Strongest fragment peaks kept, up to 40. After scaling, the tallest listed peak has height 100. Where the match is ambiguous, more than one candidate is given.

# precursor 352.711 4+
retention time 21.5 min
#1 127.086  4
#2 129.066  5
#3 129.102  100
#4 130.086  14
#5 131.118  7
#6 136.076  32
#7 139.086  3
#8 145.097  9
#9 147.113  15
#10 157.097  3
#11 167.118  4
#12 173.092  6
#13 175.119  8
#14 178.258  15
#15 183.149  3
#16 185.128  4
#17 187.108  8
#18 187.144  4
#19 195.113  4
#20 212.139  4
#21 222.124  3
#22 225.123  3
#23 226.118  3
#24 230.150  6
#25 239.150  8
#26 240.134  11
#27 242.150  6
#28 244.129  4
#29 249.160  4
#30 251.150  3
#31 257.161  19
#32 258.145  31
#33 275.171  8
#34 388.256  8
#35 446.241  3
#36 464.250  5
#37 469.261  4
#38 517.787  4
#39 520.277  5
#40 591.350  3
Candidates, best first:
1. ATKYLKDVTLQK [0.90]
Elemental formula: C64H110N16O19
Theoretical neutral mass: 1406.8133 Da
Matched intensity: 65%
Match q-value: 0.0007
Protein match: Large ribosomal subunit protein uL22 (RPL17, P18621)
Peak assignments:
#1 127.086  4 (none)
#2 129.066  5 (none)
#3 129.102  100 (y1-H2O+)
#4 130.086  14 (y1-NH3+)
#5 131.118  7 (none)
#6 136.076  32 (Imm-Y)
#7 139.086  3 (none)
#8 145.097  9 (a2+)
#9 147.113  15 (y1+)
#10 157.097  3 (none)
#11 167.118  4 (none)
#12 173.092  6 (b2+)
#13 175.119  8 (none)
#14 178.258  15 (none)
#15 183.149  3 (none)
#16 185.128  4 (none)
#17 187.108  8 (none)
#18 187.144  4 (none)
#19 195.113  4 (none)
#20 212.139  4 (none)
#21 222.124  3 (none)
#22 225.123  3 (none)
#23 226.118  3 (none)
#24 230.150  6 (none)
#25 239.150  8 (none)
#26 240.134  11 (none)
#27 242.150  6 (none)
#28 244.129  4 (none)
#29 249.160  4 (none)
#30 251.150  3 (none)
#31 257.161  19 (y2-H2O+)
#32 258.145  31 (y2-NH3+)
#33 275.171  8 (y2+)
#34 388.256  8 (y3+)
#35 446.241  3 (b4-H2O+)
#36 464.250  5 (b4+)
#37 469.261  4 (none)
#38 517.787  4 (none)
#39 520.277  5 (internal YLKD)
#40 591.350  3 (none)

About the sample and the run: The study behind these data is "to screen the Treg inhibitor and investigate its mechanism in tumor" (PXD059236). The specimen is from Homo sapiens. Sample details: strain: HEK293T expressing RUNX1-Clu-Myc; genotype: overexpression of RUNX1-Clu-Myc; treatment: MG132 then Lanatoside C; dose: MG132 5 µM; time: MG132 1 h, then Lanatoside C 6 h. The digestion used trypsin. Spectra from Orbitrap Fusion Lumos, fragmentation method HCD.